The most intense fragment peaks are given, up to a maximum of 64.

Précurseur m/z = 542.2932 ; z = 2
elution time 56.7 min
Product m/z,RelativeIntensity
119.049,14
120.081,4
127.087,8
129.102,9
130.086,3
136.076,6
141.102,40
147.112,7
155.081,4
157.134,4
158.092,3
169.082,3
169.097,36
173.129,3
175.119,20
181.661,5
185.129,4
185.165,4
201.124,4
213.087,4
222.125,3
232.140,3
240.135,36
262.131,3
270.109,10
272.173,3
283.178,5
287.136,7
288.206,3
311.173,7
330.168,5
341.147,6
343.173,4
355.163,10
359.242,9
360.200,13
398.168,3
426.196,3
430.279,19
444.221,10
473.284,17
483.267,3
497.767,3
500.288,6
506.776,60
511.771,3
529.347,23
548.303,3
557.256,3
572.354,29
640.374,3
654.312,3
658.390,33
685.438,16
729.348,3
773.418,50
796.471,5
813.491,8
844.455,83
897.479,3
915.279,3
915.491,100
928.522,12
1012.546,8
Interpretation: APAADEVAALR
How sure: 99%
PTMs: none
Formula: C46H78N14O16
Calculated mass: 1082.5720 Da
Precursor mass error: -0.2 ppm
Backbone bonds with an ion: 10 of 10
From protein: Probable conserved transmembrane protein rich in alanine and arginine and proline (Rv3604c, O06278)
Protein positions: 116-126
Protein's organism: Mycobacterium tuberculosis
Fragment matches: y(9) (915.491) | y(8) (844.455) | y(10)++ (506.776) | y(7) (773.418) | a(2) (141.102) | b(2) (169.097) | b(3) (240.135) | y(6) (658.390) | y(5) (529.347) | y(1) (175.119) | y(4) (430.279) | internal PAAD (355.163) | y(3) (359.242) | y(10) (1012.546) | b(4) (311.173) | a(4) (283.178) | internal AL-CO (157.134) | internal AL (185.129) | y(6)-H2O (640.374) | b(3)-H2O (222.125) | y(9)-H2O (897.479) | y(2) (288.206) | b(7) (654.312) | y(10)-H2O++ (497.767) | y(1)-NH3 (158.092) | b(5) (426.196)
Further peaks fit a co-eluting peptide: GPDQLVIGQR/2 at m/z 541.80, with b(2) (155.081) | b(3) (270.109) | y(3) (360.200) | b(4) (398.168) | y(4) (473.284) | y(5) (572.354) | y(6) (685.438) | y(7) (813.491) | y(8) (928.522)

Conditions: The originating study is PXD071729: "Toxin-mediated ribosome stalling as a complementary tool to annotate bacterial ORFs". The origin of the sample is Mycobacterium tuberculosis H37Rv. Peptides were produced with trypsin as the protease. The peptides were measured on Orbitrap Eclipse.